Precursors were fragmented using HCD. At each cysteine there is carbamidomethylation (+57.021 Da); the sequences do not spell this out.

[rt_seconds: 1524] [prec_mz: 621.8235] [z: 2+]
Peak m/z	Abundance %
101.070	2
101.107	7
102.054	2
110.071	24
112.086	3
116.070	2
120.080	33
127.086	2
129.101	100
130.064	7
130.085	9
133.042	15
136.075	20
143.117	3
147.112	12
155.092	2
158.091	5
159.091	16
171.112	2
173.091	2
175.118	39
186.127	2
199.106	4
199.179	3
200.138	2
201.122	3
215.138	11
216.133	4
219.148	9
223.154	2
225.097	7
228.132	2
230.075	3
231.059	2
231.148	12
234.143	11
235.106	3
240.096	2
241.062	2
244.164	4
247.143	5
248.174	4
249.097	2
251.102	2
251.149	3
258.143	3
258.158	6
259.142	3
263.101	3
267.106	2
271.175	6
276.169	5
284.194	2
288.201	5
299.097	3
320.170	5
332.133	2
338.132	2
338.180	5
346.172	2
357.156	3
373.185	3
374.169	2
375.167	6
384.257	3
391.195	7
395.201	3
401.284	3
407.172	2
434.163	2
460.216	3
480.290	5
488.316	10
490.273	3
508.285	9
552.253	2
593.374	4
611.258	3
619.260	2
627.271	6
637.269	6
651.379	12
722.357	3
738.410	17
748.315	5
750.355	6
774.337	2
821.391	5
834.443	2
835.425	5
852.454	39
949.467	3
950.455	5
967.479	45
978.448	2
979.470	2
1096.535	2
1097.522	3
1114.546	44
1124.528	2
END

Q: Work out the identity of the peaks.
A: 175.118 (y1 +R); 288.201 (y2 +L); 401.284 (y3 +L); 488.316 (y4 +S); 651.379 (y5 +Y); 738.410 (y6 +S); 852.454 (y7 +N); 967.479 (y8 +D); 1114.546 (y9 +F); 276.169 (b2 +KF); 391.195 (b3 +D); 158.091 (y1-NH3); 271.175 (y2-NH3); 384.257 (y3-NH3); 834.443 (y7-H2O); 835.425 (y7-NH3); 949.467 (y8-H2O); 950.455 (y8-NH3); 1096.535 (y9-H2O); 1097.522 (y9-NH3); 258.158 (b2-H2O); 259.142 (b2-NH3); 373.185 (b3-H2O); 374.169 (b3-NH3); 101.107 (a1); 248.174 (a2); 201.122 (SL internal); 230.075 (DN internal); 235.106 (FD-CO internal); 251.102 (SY internal); 263.101 (FD internal); 338.132 (SYS internal); 112.086 (Imm-R-NH3); 120.080 (Imm-F); 136.075 (Imm-Y)

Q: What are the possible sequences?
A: KFDNSYSLLR
Est. probability: 0.90

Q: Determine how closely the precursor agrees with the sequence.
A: Referenced to the computed m/z of 621.8275, the error is -6.4 ppm.

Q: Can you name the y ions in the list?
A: y1, y2, y3, y4, y5, y6, y7, y8 and y9.